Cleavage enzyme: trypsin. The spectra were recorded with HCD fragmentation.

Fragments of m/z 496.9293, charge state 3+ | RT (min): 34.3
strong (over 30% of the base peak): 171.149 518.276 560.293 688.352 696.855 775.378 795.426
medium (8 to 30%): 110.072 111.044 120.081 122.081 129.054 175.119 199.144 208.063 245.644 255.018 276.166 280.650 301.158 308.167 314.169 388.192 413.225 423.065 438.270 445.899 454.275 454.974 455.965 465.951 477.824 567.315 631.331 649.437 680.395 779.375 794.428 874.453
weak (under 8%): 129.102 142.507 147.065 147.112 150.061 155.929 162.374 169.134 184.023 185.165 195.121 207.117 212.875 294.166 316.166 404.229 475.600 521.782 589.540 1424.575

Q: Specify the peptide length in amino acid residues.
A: It contains 13 residues.

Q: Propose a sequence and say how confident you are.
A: TRM[Oxidation]LPVSGAFHTR [99%]

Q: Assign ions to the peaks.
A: {"110.072": "immonium H", "120.081": "immonium F", "175.119": "y1", "207.117": "y3^2+", "276.166": "y2", "280.650": "y4^2+", "308.167": "b5^2+", "316.166": "y5^2+", "388.192": "y7^2+", "413.225": "y3", "454.275": "b4-CH4SO", "475.600": "p-CH4SO^3+", "518.276": "b4", "560.293": "y4", "631.331": "y5", "688.352": "y6", "775.378": "y7", "874.453": "y8"}

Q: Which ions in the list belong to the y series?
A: y1, y2, y3, y4, y5, y6, y7 and y8.

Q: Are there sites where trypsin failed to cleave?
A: It contains 1, located after R2.